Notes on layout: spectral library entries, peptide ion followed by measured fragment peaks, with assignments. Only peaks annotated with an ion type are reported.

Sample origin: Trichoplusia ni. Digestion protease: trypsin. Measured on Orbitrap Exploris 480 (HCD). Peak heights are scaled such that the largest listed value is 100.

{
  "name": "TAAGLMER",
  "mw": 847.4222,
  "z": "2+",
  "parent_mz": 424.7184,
  "masses": [129.067, 143.083, 145.098, 158.093, 171.114, 173.093, 175.120, 226.120, 242.151, 244.131, 261.092, 287.137, 304.165, 418.176, 435.205, 548.292, 605.312, 658.335, 659.324, 676.349, 747.386],
  "heights": [2, 3, 92, 2, 2, 48, 16, 3, 5, 3, 2, 3, 3, 4, 14, 6, 46, 2, 4, 100, 16],
  "annotation": ["int. AG", "int. AA", "a2", "y1-17", "int. GL", "b2", "y1", "b3-18", "int. AGL", "b3", "int. ME", "y2-17", "y2", "y3-17", "y3", "y4", "y5", "y6-18", "y6-17", "y6", "y7"]
}
Assignment confidence: 99%

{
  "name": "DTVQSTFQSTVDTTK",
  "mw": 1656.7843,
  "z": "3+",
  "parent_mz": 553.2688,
  "masses": [120.082, 129.103, 130.087, 147.114, 189.088, 198.089, 199.073, 216.099, 217.083, 221.130, 228.136, 248.163, 249.126, 276.136, 298.142, 316.152, 317.149, 349.210, 426.202, 431.222, 444.212, 464.240, 513.233, 531.246, 563.308, 614.285, 664.356, 733.378, 751.389, 861.438, 862.423, 879.449, 1127.569],
  "heights": [100, 9, 5, 12, 27, 8, 13, 6, 22, 6, 15, 9, 3, 8, 21, 6, 3, 15, 3, 8, 10, 22, 5, 3, 19, 9, 12, 7, 50, 5, 17, 6, 3],
  "annotation": ["Imm-F", "y1-18", "y1-17", "y1", "a2", "int. QS-18", "b2-18", "int. QS", "b2", "int. TF-28", "int. VQ", "y2", "int. TF", "int. FQ", "b3-18", "b3", "int. QST", "y3", "b4-18", "y8-18(2+)", "b4", "y4", "b5-18", "b5", "y5", "b6-18", "y6", "y7-18", "y7", "y8-18", "y8-17", "y8", "y10"]
}
Assignment confidence: 99%

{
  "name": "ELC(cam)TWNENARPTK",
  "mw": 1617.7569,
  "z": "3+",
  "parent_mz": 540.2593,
  "masses": [129.103, 130.087, 133.044, 147.114, 159.093, 215.140, 225.125, 234.092, 243.135, 244.077, 244.095, 248.163, 260.141, 262.087, 288.136, 345.215, 385.157, 399.220, 408.223, 456.734, 465.247, 471.233, 501.317, 549.774, 558.288, 572.354, 600.299, 608.812, 680.316, 686.399, 688.826, 797.433, 815.443, 911.477, 912.459, 929.486, 1098.547, 1115.568],
  "heights": [10, 10, 100, 17, 49, 98, 21, 23, 10, 6, 6, 5, 34, 24, 21, 22, 21, 7, 10, 9, 32, 4, 9, 25, 31, 19, 10, 43, 15, 38, 28, 5, 38, 5, 17, 92, 8, 27],
  "annotation": ["y1-18", "y1-17", "Imm-C(cam)", "y1", "Imm-W", "a2", "b2-18", "int. C(cam)T-28", "b2", "int. C(cam)T-18", "int. NE", "y2", "int. TW-28", "int. C(cam)T", "int. TW", "y3", "b3-18", "y7-18(2+)", "y7(2+)", "y8-17(2+)", "y8(2+)", "int. ENAR", "y4", "y9-17(2+)", "y9(2+)", "y5", "y10-17(2+)", "y10(2+)", "y11-17(2+)", "y6", "y11(2+)", "y7-18", "y7", "y8-18", "y8-17", "y8", "y9-17", "y9"]
}
Assignment confidence: 99%

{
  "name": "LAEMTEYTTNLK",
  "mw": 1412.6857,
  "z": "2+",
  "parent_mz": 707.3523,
  "masses": [129.103, 130.087, 136.077, 147.114, 157.135, 173.094, 185.093, 185.130, 201.088, 203.104, 213.089, 215.087, 216.100, 231.098, 233.097, 243.081, 260.198, 261.093, 286.178, 314.173, 317.148, 332.131, 344.129, 357.217, 362.142, 374.242, 394.164, 430.235, 433.178, 457.280, 458.264, 475.290, 541.766, 558.327, 576.340, 721.395, 739.403, 850.436, 868.446, 951.487, 969.495, 1082.529, 1083.514, 1100.538, 1211.570, 1229.580, 1300.618],
  "heights": [9, 4, 5, 11, 78, 6, 11, 100, 22, 5, 4, 5, 5, 10, 21, 4, 9, 5, 7, 61, 4, 4, 8, 7, 6, 16, 3, 4, 3, 3, 3, 26, 4, 3, 36, 4, 55, 8, 39, 5, 76, 5, 3, 39, 10, 30, 15],
  "annotation": ["y1-18", "y1-17", "Imm-Y", "y1", "a2", "int. AE-28", "int. TT-18", "b2", "int. AE", "int. TT", "int. TE-18", "int. MT-18", "int. TN", "int. TE", "int. MT", "int. EM-18", "y2", "int. EM", "a3", "b3", "int. TTN", "int. AEM", "int. EMT-18", "y3-17", "int. EMT", "y3", "int. TEY", "int. TTNL", "int. AEMT", "y4-18", "y4-17", "y4", "y9-18(2+)", "y5-18", "y5", "y6-18", "y6", "y7-18", "y7", "y8-18", "y8", "y9-18", "y9-17", "y9", "y10-18", "y10", "y11"]
}
Assignment confidence: 99%

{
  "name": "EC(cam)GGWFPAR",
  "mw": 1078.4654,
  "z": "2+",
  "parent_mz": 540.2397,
  "masses": [120.082, 133.044, 158.093, 159.093, 169.099, 175.120, 218.061, 246.158, 262.087, 272.072, 275.083, 290.082, 301.132, 326.184, 329.094, 330.172, 343.211, 386.114, 473.253, 490.280, 572.195, 676.361, 733.381, 773.371, 790.405, 950.437],
  "heights": [5, 6, 3, 36, 2, 23, 2, 4, 4, 12, 7, 5, 8, 16, 23, 3, 83, 15, 4, 58, 11, 25, 21, 2, 100, 4],
  "annotation": ["Imm-F", "Imm-C(cam)", "y1-17", "Imm-W", "int. PA", "y1", "int. C(cam)G", "y2", "a2", "b2-18", "int. C(cam)GG", "b2", "int. GGW", "y3-17", "b3-18", "y5-17(2+)", "y3", "b4-18", "y4-17", "y4", "b5-18", "y5", "y6", "y7-17", "y7", "y8"]
}
Assignment confidence: 99%